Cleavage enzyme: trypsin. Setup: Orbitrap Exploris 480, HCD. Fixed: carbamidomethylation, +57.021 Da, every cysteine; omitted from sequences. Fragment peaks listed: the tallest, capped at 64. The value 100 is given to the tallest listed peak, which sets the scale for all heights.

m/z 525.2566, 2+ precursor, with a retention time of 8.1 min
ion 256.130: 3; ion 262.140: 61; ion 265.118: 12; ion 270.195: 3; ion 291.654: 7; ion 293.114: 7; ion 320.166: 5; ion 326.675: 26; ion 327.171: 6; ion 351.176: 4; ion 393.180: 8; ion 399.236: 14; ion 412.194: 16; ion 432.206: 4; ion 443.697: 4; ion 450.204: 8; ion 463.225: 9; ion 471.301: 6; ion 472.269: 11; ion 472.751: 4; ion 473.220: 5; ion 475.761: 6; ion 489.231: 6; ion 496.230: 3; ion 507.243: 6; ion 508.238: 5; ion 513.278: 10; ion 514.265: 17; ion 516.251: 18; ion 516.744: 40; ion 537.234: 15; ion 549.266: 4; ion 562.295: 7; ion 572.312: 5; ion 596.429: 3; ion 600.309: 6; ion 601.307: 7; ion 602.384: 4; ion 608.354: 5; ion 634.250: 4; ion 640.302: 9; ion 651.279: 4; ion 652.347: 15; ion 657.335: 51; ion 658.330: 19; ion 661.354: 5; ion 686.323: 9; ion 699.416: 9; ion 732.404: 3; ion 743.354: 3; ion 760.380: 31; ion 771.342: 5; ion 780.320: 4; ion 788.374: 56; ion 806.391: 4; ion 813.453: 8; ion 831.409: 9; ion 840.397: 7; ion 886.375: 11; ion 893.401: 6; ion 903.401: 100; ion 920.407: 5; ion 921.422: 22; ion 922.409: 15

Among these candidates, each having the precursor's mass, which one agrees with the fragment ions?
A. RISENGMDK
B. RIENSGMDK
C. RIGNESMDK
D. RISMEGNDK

B. b and y ions that find a matching peak: 10 for A, 14 for B, 8 for C and 6 for D.

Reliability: 99%
Identified fragments: 262.14 (y2); 270.20 (b2); 291.65 (b5-H2O²⁺); 320.17 (b6-H2O²⁺); 393.18 (y3); 399.24 (b3); 443.70 (b8-NH3²⁺); 450.20 (y4); 513.28 (b4); 516.25 (precursor-H2O²⁺); 516.74 (precursor-NH3²⁺); 537.23 (y5); 572.31 (a5); 600.31 (b5); 634.25 (y6-NH3); 640.30 (b6-NH3); 651.28 (y6); 657.34 (b6); 760.38 (a7); 771.34 (b7-NH3); 780.32 (y7); 788.37 (b7); 886.38 (b8-NH3); 893.40 (y8); 903.40 (b8)